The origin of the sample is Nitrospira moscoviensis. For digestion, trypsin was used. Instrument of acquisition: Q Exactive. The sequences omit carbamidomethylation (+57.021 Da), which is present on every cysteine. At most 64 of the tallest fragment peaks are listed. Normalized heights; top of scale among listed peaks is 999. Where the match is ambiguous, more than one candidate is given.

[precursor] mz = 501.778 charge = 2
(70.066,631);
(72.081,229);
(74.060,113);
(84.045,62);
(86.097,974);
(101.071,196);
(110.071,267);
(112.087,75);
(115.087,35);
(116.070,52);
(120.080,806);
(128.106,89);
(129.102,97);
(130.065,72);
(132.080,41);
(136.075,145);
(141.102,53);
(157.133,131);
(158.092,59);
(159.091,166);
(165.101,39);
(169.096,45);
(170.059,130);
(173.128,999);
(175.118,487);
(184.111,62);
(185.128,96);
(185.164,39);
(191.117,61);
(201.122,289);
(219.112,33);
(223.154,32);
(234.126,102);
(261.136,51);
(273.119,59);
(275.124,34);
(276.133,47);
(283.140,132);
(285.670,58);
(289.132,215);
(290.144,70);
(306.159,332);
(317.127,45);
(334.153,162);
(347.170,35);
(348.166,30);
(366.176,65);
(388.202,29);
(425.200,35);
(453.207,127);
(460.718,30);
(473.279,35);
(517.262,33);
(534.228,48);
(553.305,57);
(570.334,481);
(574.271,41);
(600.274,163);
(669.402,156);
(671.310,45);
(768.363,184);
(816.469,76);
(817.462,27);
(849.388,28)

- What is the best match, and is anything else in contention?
  #1 WFVPGQIR (very high)

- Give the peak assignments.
  70.07 = imm. P | 72.08 = imm. V | 84.05 = imm. Q-17 | 86.10 = imm. L/I | 101.07 = imm. Q | 112.09 = imm. R-17 | 120.08 = imm. F | 158.09 = y1-17 | 159.09 = imm. W | 175.12 = y1 | 283.14 = int(PGQ) | 285.67 = y5(2+) | 306.16 = a2 | 334.15 = b2 | 473.28 = y4 | 553.31 = y5-17 | 570.33 = y5 | 669.40 = y6 | 816.47 = y7
Probable co-eluting peptide: TVIAFQAHHIDPAFYDR [z=4] - 201.12 = b2 | 290.14 = y2 | 453.21 = y3 | 600.27 = y4 | 671.31 = y5 | 768.36 = y6